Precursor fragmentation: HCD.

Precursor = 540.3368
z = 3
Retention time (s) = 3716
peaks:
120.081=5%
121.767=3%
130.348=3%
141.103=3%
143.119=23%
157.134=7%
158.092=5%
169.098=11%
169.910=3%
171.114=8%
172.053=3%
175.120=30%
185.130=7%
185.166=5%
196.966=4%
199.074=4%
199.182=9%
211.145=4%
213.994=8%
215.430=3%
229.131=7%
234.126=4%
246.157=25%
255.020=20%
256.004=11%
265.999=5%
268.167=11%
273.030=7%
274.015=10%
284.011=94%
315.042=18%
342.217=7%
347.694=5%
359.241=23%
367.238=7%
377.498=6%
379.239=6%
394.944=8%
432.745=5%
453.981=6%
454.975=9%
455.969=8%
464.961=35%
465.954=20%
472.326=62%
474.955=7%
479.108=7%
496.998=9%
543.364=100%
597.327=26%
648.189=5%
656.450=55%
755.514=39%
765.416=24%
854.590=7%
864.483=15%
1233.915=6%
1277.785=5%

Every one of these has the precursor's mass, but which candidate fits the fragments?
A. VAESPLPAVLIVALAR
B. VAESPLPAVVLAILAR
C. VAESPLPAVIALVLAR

Best fit: B

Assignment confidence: 99%
Marked peaks: PA-CO internal (141.103); a2 (143.119); LA-CO internal (157.134); y1-NH3 (158.092); PA internal (169.098); b2 (171.114); y1 (175.120); LA internal (185.130); PL internal (211.145); y2-NH3 (229.131); y2 (246.157); PAV internal (268.167); y3-NH3 (342.217); y3 (359.241); PAVV internal (367.238); y4 (472.326); y5 (543.364); b6 (597.327); y6 (656.450); y7 (755.514); b8 (765.416); y8 (854.590); b9 (864.483)